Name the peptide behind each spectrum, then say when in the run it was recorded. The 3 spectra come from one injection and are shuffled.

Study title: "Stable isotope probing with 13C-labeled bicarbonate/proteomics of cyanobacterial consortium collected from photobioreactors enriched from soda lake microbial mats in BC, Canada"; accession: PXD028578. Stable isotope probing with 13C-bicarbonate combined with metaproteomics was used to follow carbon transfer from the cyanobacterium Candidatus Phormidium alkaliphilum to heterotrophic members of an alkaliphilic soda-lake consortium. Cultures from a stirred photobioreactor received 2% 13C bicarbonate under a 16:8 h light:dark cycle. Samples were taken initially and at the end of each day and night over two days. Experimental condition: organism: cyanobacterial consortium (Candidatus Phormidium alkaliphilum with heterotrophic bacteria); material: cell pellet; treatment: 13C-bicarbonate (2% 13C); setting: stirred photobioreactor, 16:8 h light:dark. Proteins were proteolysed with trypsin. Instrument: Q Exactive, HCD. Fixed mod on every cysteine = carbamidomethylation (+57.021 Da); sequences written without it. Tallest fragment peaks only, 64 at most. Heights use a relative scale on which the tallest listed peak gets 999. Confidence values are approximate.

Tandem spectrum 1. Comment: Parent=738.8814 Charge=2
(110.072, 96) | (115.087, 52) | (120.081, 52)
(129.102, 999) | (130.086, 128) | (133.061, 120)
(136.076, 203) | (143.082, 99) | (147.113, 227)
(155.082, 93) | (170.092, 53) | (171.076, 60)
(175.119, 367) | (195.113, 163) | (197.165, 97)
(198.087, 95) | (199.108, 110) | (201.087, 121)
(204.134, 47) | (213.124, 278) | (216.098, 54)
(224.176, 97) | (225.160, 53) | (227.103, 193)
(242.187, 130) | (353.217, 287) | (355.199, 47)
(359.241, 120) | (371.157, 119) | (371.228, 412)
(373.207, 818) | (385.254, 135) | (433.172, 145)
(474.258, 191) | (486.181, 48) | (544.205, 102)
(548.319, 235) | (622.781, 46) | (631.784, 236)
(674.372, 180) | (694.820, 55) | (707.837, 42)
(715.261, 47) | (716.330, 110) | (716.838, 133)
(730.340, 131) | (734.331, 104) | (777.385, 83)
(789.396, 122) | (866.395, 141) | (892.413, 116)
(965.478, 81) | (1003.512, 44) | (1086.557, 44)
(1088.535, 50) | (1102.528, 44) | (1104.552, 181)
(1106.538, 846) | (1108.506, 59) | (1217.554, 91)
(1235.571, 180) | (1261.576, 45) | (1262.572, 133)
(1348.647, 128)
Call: KLEPGYN(deam)SLTPEK - 0.99
Fragment matches:
m/z 147.113: y1 +K
m/z 373.207: y3 +PE
m/z 474.258: y4 +T
m/z 674.372: y6 +SL
m/z 789.396: y7 +N(deam)
m/z 1106.538: y10 +PGY
m/z 1235.571: y11 +E
m/z 1348.647: y12 +L
m/z 242.187: b2 +KL
m/z 371.228: b3 +E
m/z 1003.512: b9
m/z 1104.552: b10 +T
m/z 129.102: y1-H2O
m/z 130.086: y1-NH3
m/z 355.199: y3-H2O
m/z 1088.535: y10-H2O
m/z 1217.554: y11-H2O
m/z 224.176: b2-H2O
m/z 225.160: b2-NH3
m/z 353.217: b3-H2O
m/z 1086.557: b10-H2O
m/z 155.082: int PG
m/z 199.108: int TP
m/z 227.103: int EP
m/z 433.172: int PGYN(deam)
m/z 136.076: immonium Y
Eluted at 79.7 min

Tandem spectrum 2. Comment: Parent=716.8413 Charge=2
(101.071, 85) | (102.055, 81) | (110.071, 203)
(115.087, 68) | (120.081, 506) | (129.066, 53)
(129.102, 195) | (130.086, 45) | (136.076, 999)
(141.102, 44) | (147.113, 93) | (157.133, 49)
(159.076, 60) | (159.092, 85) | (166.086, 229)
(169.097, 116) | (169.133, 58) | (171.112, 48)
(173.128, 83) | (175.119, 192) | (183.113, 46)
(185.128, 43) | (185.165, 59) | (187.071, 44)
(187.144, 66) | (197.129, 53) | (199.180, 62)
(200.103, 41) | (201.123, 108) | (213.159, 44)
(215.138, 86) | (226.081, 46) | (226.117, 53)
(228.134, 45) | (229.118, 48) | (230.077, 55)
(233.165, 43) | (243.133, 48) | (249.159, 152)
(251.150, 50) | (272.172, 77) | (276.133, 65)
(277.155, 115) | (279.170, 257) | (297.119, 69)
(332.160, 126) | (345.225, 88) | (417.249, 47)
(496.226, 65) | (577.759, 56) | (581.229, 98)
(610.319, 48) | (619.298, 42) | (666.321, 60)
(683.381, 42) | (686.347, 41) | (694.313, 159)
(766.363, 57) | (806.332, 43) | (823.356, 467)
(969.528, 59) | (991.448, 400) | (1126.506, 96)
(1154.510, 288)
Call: NDVDHLEPAYLF - 0.99
Fragment matches:
m/z 166.086: y1 +F
m/z 279.170: y2 +L
m/z 610.319: y5 +PAY
m/z 230.077: b2 +ND
m/z 581.229: b5 +VDH
m/z 694.313: b6 +L
m/z 823.356: b7 +E
m/z 991.448: b9 +PA
m/z 496.226: b9++
m/z 1154.510: b10 +Y
m/z 577.759: b10++
m/z 806.332: b7-NH3
m/z 666.321: a6
m/z 141.102: int PA-CO
m/z 169.097: int PA
m/z 215.138: int LE-CO
m/z 243.133: int LE
m/z 249.159: int YL-CO
m/z 251.150: int HL
m/z 277.155: int YL
m/z 332.160: int PAY
m/z 102.055: immonium E
m/z 110.071: immonium H
m/z 120.081: immonium F
m/z 136.076: immonium Y
Eluted at 172.5 min

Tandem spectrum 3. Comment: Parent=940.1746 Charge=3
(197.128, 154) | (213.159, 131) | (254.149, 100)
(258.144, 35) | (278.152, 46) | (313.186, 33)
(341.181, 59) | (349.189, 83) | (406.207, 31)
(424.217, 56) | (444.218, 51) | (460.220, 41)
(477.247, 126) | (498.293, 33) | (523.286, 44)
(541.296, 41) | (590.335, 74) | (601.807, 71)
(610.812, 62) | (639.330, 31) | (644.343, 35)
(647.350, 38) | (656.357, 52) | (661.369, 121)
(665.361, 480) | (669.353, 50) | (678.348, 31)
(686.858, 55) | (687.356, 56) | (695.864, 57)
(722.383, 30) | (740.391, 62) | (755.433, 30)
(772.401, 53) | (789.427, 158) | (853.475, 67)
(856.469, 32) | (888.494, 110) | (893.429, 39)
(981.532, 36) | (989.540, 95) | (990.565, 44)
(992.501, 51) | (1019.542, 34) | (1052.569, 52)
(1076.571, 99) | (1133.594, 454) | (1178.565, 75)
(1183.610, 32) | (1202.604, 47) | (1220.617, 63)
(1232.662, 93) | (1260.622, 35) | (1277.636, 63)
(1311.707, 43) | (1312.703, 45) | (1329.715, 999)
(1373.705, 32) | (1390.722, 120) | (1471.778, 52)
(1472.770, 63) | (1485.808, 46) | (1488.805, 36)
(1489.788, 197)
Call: VLN(deam)GLKETYNSLGVPVGSTVQAIQAMK - 0.95
Fragment matches:
m/z 278.152: y2 +MK
m/z 349.189: y3 +A
m/z 477.247: y4 +Q
m/z 590.335: y5 +I
m/z 661.369: y6 +A
m/z 789.427: y7 +Q
m/z 888.494: y8 +V
m/z 989.540: y9 +T
m/z 1076.571: y10 +S
m/z 1232.662: y12 +VG
m/z 1329.715: y13 +P
m/z 665.361: y13++
m/z 1485.808: y15 +GV
m/z 213.159: b2 +VL
m/z 498.293: b5 +N(deam)GL
m/z 755.433: b7 +KE
m/z 856.469: b8 +T
m/z 1019.542: b9 +Y
m/z 1133.594: b10 +N
m/z 1220.617: b11 +S
m/z 610.812: b11++
m/z 1390.722: b13 +LG
m/z 695.864: b13++
m/z 1489.788: b14 +V
m/z 460.220: y4-NH3
m/z 644.343: y6-NH3
m/z 772.401: y7-NH3
m/z 1311.707: y13-H2O
m/z 1312.703: y13-NH3
m/z 656.357: y13-H2O++
m/z 1202.604: b11-H2O
m/z 601.807: b11-H2O++
m/z 1373.705: b13-NH3
m/z 686.858: b13-H2O++
m/z 687.356: b13-NH3++
m/z 1471.778: b14-H2O
m/z 1472.770: b14-NH3
m/z 197.128: int VP
m/z 254.149: int GVP
m/z 258.144: int KE
m/z 313.186: int QAI
m/z 341.181: int PVGS
m/z 541.296: int PVGSTV
Eluted at 180.5 min